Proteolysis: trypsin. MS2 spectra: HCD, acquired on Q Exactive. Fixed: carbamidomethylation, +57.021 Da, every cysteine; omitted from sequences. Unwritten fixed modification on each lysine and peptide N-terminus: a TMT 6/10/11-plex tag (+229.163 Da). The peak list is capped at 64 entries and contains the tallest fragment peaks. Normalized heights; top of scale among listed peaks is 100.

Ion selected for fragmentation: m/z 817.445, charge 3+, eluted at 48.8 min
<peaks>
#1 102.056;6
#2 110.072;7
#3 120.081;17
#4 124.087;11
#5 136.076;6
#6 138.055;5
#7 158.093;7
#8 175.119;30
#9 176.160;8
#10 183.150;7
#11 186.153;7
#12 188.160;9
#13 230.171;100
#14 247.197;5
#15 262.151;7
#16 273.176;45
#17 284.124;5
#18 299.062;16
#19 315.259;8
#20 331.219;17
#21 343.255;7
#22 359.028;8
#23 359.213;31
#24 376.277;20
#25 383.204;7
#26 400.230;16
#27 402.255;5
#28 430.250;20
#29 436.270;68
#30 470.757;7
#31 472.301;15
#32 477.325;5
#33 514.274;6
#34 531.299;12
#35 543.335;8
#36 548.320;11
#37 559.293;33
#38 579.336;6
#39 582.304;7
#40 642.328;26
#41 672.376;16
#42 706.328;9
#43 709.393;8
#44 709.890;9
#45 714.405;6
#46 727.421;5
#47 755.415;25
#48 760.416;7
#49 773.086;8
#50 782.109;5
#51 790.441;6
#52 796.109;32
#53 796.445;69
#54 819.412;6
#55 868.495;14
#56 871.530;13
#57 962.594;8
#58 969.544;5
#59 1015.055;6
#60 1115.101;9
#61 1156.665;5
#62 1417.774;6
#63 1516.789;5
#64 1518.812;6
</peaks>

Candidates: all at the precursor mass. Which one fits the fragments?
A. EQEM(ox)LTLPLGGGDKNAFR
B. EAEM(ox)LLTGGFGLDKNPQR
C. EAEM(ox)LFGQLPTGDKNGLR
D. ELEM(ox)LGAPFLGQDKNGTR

Selected: B, EAEM(ox)LLTGGFGLDKNPQR.

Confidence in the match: secure
Peak annotations: whole tag at 230.171, prec-CH4SO+++ M+1 at 796.445, y5++ at 436.270, b3+ at 559.293, prec-CH4SO+++ at 796.109, b1+ at 359.213, y1+ at 175.119, b4-CH4SO+ at 642.328, b5-CH4SO+ at 755.415, b2+ at 430.250, a1+ at 331.219, F immonium at 120.081, y3+ at 400.230, b6-CH4SO+ at 868.495, y5+ at 871.530, a3+ at 531.299, y11++ M+1 at 709.890, b4+ at 706.328, y11++ at 709.393, y3-NH3+ at 383.204, y1-NH3+ at 158.093, E immonium at 102.056, b5+ at 819.412, y12+ at 1518.812, y4+ at 514.274, y11+ at 1417.774, b7-CH4SO+ at 969.544, a2+ at 402.255, y8+ at 1156.665